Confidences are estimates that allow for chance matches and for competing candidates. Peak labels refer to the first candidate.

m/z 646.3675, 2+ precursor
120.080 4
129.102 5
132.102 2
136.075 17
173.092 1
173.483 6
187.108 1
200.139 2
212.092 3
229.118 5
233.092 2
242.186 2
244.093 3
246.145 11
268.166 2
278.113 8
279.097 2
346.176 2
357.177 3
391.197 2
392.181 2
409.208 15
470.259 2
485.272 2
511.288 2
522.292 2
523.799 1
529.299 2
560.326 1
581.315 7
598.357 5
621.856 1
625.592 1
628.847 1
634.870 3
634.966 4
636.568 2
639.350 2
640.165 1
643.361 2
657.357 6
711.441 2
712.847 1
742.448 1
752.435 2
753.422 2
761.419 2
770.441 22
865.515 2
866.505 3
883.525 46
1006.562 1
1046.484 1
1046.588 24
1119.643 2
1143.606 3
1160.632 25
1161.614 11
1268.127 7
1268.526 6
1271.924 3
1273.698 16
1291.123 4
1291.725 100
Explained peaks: 132.102 y1, 246.145 y2, 409.208 y3, 522.292 y4, 1006.562 y8, 1119.643 y9, 560.326 y9++, 173.092 b2, 529.299 b5, 657.357 b6, 770.441 b7, 883.525 b8, 1046.588 b9, 523.799 b9++, 1160.632 b10, 229.118 y2-NH3, 391.197 y3-H2O, 392.181 y3-NH3, 268.166 b3-H2O, 511.288 b5-H2O, 639.350 b6-H2O, 752.435 b7-H2O, 753.422 b7-NH3, 865.515 b8-H2O, 866.505 b8-NH3, 1143.606 b10-NH3, 742.448 a7, 1291.725 p, 242.186 internal LK, 244.093 internal DQ, 278.113 internal YN, 357.177 internal DQL, 470.259 internal DQLI, 485.272 internal LKDQ, 136.075 imm. Y
Sequence: ATLKDQLIYNL (99%)
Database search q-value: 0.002 | Protein: L-lactate dehydrogenase A chain (LDHA, P00338) | Taxon: Homo sapiens

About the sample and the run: Taxon: Homo sapiens. HLA-I complexes from SK-N-MC/HLA-A*02:01 cells were immunoprecipitated (bb7.2 then w6/32) and acid-eluted. Peptides were fractionated on monolithic C18 RP-HPLC into pools, then analysed label-free on an Orbitrap Fusion. Conditions of this sample: run type: fraction series; strain: SK-N-MC expressing HLA-A*02:01; material: cells; health: Ewing sarcoma; treatment: untreated; extract: HLA class I peptides (bb7.2 immunoprecipitation); fraction: 7. Digestion: none; peptides measured without protease treatment. Which instrument? Orbitrap Fusion.